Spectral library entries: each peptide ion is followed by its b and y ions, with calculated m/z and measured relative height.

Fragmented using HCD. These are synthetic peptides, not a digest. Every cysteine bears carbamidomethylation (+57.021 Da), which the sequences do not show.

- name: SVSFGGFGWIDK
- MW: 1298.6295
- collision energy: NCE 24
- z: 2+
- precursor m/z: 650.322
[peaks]
147.113, 7 (y1) | 187.108, 61 (b2) | 262.140, 15 (y2) | 274.140, 23 (b3) | 375.224, 10 (y3) | 478.230, 1 (b5) | 513.756, 9 (y9^2) | 557.272, 19 (y10^2)
561.303, 4 (y4) | 606.806, 2 (y11^2) | 618.325, 13 (y5) | 765.393, 7 (y6) | 822.414, 21 (y7) | 879.436, 85 (y8) | 1026.504, 41 (y9) | 1113.536, 100 (y10)

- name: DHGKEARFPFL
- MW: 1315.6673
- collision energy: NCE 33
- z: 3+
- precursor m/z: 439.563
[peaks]
132.102, 79 (y1) | 253.093, 100 (b2) | 279.170, 9 (y2) | 284.130, 2 (b5^2) | 310.115, 11 (b3) | 376.223, 3 (y3) | 397.699, 29 (b7^2) | 438.210, 4 (b4)
471.233, 53 (b8^2) | 519.759, 37 (b9^2) | 532.798, 2 (y9^2) | 567.252, 4 (b5) | 593.294, 26 (b10^2) | 679.393, 2 (y5) | 750.430, 5 (y6) | 794.390, 1 (b7)
879.472, 2 (y7) | 941.459, 2 (b8)

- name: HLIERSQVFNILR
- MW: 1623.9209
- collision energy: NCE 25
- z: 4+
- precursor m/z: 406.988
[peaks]
175.119, 14 (y1) | 201.147, 3 (y3^2) | 251.150, 15 (b2) | 288.203, 44 (y2) | 364.234, 3 (b3) | 368.709, 2 (b6^2) | 401.287, 23 (y3) | 432.738, 96 (b7^2)
482.272, 100 (b8^2) | 515.330, 51 (y4) | 555.806, 22 (b9^2) | 612.828, 33 (b10^2) | 662.398, 6 (y5) | 864.469, 6 (b7) | 963.537, 2 (b8)

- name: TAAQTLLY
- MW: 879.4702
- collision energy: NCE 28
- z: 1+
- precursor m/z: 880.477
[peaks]
173.092, 23 (b2) | 182.081, 3 (y1) | 244.129, 18 (b3) | 295.165, 18 (y2) | 372.188, 58 (b4) | 473.235, 53 (b5) | 509.297, 17 (y4) | 586.320, 100 (b6)
637.356, 9 (y5) | 699.404, 47 (b7)

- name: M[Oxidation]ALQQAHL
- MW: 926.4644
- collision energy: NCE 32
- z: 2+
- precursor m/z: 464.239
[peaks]
132.102, 12 (y1) | 219.080, 67 (b2) | 269.161, 100 (y2) | 332.164, 50 (b3) | 340.198, 46 (y3) | 355.203, 5 (y6^2) | 398.692, 4 (b7^2) | 460.222, 4 (b4)
468.257, 34 (y4) | 596.315, 60 (y5) | 659.318, 6 (b6) | 709.399, 64 (y6) | 780.436, 24 (y7)